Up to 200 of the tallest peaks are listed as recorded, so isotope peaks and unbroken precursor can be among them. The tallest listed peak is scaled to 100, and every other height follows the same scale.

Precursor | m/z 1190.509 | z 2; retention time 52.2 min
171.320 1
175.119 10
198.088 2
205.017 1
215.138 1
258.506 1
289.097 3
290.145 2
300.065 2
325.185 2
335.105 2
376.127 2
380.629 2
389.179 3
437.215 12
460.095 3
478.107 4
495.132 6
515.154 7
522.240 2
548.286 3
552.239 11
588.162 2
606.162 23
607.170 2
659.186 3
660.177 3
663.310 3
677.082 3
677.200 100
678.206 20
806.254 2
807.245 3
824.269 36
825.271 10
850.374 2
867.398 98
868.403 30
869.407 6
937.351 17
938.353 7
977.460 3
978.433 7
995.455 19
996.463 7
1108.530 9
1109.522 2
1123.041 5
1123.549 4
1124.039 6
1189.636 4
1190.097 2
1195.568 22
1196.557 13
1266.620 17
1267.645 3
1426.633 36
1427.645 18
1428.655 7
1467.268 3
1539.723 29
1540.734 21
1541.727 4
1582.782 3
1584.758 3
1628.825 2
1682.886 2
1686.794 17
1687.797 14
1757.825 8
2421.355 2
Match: C(cam)SSC(cam)QAFLC(cam)ASLQPAFDFDR
Match confidence: 99%
Also possible: none
Elemental formula: C101H150N28O33S3 | Bond coverage: 15 of 19 | Protein match: Zinc finger C3HC-type protein 1 (ZC3HC1, Q86WB0) | Taxon: Homo sapiens | Precursor neutral mass: 2379.003 Da
Annotated peaks: 175.12 y1 | 289.10 internal C(cam)Q | 290.15 y2 | 335.11 b3 | 376.13 internal SC(cam)Q | 437.22 y3 | 495.13 b4 | 552.24 y4 | 606.16 b5-NH3 | 607.17 b5-NH3+i | 677.20 b6-NH3 | 678.21 b6-NH3+i | 824.27 b7-NH3 | 825.27 b7-NH3+i | 850.37 y7-NH3 | 867.40 y7 | 868.40 y7+i | 869.41 y7+2i | 937.35 b8-NH3 | 938.35 b8-NH3+i | 977.46 y8-H2O | 978.43 y8-NH3 | 995.46 y8 | 996.46 y8+i | 1108.53 y9 | 1195.57 y10 | 1266.62 y11 | 1426.63 y12 | 1427.65 y12+i | 1428.66 y12+2i | 1539.72 y13 | 1540.73 y13+i | 1541.73 y13+2i | 1686.79 y14 | 1687.80 y14+i | 1757.83 y15

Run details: Species of origin: Homo sapiens. Sample conditions: run type: fraction series; strain: MHCC97H; material: cells; health: hepatocellular carcinoma; method: Q Exactive, data-dependent LC-MS/MS; fraction: fraction 13. Fragmented using HCD.